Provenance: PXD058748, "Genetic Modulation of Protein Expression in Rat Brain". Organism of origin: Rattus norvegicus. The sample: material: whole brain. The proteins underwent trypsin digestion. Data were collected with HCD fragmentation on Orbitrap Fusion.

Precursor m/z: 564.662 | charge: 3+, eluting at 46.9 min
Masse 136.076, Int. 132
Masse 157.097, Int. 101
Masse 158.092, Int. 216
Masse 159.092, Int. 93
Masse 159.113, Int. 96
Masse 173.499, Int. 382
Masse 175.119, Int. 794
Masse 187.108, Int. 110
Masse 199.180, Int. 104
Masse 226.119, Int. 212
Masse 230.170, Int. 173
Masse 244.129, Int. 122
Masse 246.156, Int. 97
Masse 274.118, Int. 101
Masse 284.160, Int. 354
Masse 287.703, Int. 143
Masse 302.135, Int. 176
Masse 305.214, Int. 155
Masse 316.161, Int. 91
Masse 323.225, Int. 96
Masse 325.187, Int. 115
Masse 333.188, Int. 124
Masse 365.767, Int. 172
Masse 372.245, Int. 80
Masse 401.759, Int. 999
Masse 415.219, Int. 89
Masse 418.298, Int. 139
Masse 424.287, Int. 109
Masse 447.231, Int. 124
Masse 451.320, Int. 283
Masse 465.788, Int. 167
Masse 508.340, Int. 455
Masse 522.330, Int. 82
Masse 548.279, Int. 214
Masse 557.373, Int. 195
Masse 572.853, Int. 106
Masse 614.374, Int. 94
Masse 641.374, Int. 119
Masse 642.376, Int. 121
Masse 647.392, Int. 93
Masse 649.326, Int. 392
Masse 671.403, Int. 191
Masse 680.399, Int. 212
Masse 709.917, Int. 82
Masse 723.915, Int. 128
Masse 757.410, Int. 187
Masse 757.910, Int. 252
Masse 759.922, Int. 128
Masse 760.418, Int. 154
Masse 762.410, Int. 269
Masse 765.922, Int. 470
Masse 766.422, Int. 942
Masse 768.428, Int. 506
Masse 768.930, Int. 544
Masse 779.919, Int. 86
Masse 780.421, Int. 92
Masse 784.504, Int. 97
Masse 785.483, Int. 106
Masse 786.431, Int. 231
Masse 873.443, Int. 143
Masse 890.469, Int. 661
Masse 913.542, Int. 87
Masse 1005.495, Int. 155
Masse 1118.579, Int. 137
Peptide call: (+304.21)-LRLDQLTTNSAR (prob. 0.99)
Modified residues: a TMTpro tag on the N-terminus; Elemental formula: C65[13C]7H127N21[15N]2O23; Calculated monoisotopic mass: 1690.9651 Da; Share of listed intensity explained: 44%; Protein: Glial fibrillary acidic protein (Gfap, P47819); Location: 123-134; Species: Rattus norvegicus; Observed mass: 1690.964 Da
Marked peaks:
  158.092 y1-NH3
  175.119 y1
  246.156 y2
  287.703 b2++
  305.214 tag ion
  316.161 y3-NH3
  333.188 y3
  401.759 b4++
  418.298 b1
  447.231 y4
  465.788 b5++
  522.330 b6++
  548.279 y5
  557.373 b2-NH3
  572.853 b7++
  614.374 b8-H2O++
  649.326 y6
  680.399 b9++
  723.915 b10++
  762.410 y7
  784.504 b4-H2O
  785.483 b4-NH3
  873.443 y8-NH3
  890.469 y8
  913.542 b5-NH3
  1005.495 y9
  1118.579 y10